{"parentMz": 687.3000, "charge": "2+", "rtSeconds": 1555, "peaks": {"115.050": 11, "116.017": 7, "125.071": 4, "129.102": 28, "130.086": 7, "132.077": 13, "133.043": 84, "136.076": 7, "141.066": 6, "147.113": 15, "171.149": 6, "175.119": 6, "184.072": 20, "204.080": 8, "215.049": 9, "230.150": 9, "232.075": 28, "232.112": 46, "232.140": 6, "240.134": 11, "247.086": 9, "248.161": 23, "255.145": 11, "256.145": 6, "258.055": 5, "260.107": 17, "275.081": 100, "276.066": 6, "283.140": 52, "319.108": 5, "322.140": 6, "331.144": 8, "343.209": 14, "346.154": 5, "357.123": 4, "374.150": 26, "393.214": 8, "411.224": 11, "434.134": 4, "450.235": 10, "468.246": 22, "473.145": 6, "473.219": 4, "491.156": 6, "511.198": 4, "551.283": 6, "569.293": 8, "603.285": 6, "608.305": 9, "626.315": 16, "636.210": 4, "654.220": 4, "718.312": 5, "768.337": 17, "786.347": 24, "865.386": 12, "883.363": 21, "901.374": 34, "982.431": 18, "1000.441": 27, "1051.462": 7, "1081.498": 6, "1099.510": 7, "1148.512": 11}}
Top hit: [+43.0058]-AC[+57.0215]VVDC[+57.0215]GTGYTK
Conf.: 99%
Other possibilities: n/a
Mods: carbamylation on the N-terminus, carbamidomethylation on C2 and carbamidomethylation on C6
Mass error: +7.5 ppm
Bonds covered: 11 of 11
Protein match: Actin-related protein 3 (ACTR3, P61158)
Protein positions: 7-18
Precursor neutral mass: 1372.585 Da
Annotated peaks: [(115.05, "b1"), (129.10, "y1-H2O"), (130.09, "y1-NH3"), (133.04, "immonium C(cam)"), (136.08, "immonium Y"), (147.11, "y1"), (230.15, "y2-H2O"), (232.11, "internal C[+57.0215]V-CO"), (247.09, "a2"), (248.16, "y2"), (260.11, "internal C[+57.0215]V"), (275.08, "b2"), (276.07, "internal DC[+57.0215]"), (319.11, "internal C[+57.0215]GT"), (322.14, "internal TGY"), (346.15, "a3"), (374.15, "b3"), (393.21, "y3-H2O"), (411.22, "y3"), (434.13, "internal DC[+57.0215]GT"), (450.24, "y4-H2O"), (468.25, "y4"), (473.22, "b4"), (551.28, "y5-H2O"), (569.29, "y5"), (608.31, "y6-H2O"), (626.32, "y6"), (768.34, "y7-H2O"), (786.35, "y7"), (883.36, "y8-H2O"), (901.37, "y8"), (982.43, "y9-H2O"), (1000.44, "y9"), (1081.50, "y10-H2O"), (1099.51, "y10")]

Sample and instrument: Organism of origin: Homo sapiens. Conditions of this sample: clinical group: histologically normal; time: adult; material: CD4+ T cells; extract: basic reversed-phase peptide fractionation; method: basic reversed-phase fractionation, LTQ Orbitrap Velos; fraction: 24. Fragmentation = HCD.